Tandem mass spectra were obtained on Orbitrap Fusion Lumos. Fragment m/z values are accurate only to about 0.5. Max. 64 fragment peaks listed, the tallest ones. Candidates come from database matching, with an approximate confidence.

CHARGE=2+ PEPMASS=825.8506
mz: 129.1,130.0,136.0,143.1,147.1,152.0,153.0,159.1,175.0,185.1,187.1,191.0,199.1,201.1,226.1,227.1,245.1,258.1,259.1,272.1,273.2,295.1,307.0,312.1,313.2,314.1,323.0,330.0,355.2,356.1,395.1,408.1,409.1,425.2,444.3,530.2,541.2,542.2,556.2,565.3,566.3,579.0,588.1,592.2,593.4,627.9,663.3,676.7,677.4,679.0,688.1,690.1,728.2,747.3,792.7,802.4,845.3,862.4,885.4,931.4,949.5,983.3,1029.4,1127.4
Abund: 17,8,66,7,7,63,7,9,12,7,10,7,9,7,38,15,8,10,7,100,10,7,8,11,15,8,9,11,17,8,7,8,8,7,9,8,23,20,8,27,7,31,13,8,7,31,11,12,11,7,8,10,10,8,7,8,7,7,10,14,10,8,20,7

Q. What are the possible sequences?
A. LSPKS[+79.9663]DIS[+79.9663]PLT[+79.9663]PR
Chance of being right: 95%
Close rivals: none

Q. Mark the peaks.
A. y1 = 175.0, b2 = 201.1, y2 = 272.1, y3-H3PO4 = 355.2, b4-H2O = 408.1, y5-H3PO4 or a5 = 565.3, y5 = 663.3, y10²⁺ = 677.4, y7-H3PO4 = 845.3, y9-H3PO4 = 1127.4

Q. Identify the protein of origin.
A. Microtubule-associated protein 1B (Map1b, P14873), residues 1774 to 1786.